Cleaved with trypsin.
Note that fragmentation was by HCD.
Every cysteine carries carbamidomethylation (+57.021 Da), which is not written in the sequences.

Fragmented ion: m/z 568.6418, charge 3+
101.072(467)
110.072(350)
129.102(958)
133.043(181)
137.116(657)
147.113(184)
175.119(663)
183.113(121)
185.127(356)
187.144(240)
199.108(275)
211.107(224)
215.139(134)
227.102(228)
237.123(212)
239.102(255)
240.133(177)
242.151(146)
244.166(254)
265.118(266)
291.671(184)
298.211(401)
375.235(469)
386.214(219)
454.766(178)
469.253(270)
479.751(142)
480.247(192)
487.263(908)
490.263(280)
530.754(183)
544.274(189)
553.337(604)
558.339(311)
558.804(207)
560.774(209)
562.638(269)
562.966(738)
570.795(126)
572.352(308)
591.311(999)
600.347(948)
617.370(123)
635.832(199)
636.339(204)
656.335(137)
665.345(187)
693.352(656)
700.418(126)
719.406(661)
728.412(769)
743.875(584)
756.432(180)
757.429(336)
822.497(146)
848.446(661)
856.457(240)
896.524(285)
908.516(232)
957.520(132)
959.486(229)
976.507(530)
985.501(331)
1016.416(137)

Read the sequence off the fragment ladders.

Converting the precursor at m/z 568.6418 (3+) to neutral mass gives 1702.904 Da.

For the y series, read from the C-terminus and start from water plus a proton (19.018):
y1 175.119: +156.101 = R
y3 375.235: +200.116 = perhaps L/I + S, or T + V (order unknown)
y4 490.263: +115.028 = D
y5 591.311: +101.048 = T
y6 719.406: +128.095 = K
y7 848.446: +129.040 = E
y8 976.507: +128.061 = Q
Delta mass, final y ion to intact peptide (MH+): 727.40 = a gap that this step does not resolve

b ions in order from the N-terminus, measured from a proton (1.007):
b(n) 386.214: +385.207 = a gap that this step does not resolve
b(n) 487.263: +101.049 = T
b(n) 600.347: +113.084 = L/I
b(n) 728.412: +128.065 = Q
b(n) 856.457: +128.045 = Q
b(n) 985.501: +129.044 = E

Putting the steps together: [gap 385.207]TLQQEKTD[gap 200.116]R. This is not a full sequence. L = Leu or Ile.

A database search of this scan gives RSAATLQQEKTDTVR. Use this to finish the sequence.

The gap of 385.207 is RSAA, calculated 385.207.
The gap of 200.116 is TV, calculated 200.116.
The peptide's calculated mass is 1702.896 Da.

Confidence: 0.99
Annotated peaks: 101.07 (Imm-Q) | 175.12 (y1) | 187.14 (int TL-CO) | 215.14 (int TL) | 237.12 (y4-NH3²⁺) | 242.15 (int LQ) | 291.67 (b6-H2O²⁺) | 375.24 (y3) | 386.21 (b4) | 469.25 (b5-H2O) | 479.75 (y8-H2O²⁺) | 480.25 (y8-NH3²⁺) | 487.26 (b5) | 490.26 (y4) | 544.27 (y9-NH3²⁺) | 562.64 (precursor-H2O³⁺) | 562.97 (precursor-NH3³⁺) | 572.35 (a6) | 591.31 (y5) | 600.35 (b6) | 656.34 (b12-H2O²⁺) | 665.35 (b12²⁺) | 719.41 (y6) | 728.41 (b7) | 848.45 (y7) | 856.46 (b8) | 959.49 (y8-NH3) | 976.51 (y8) | 985.50 (b9)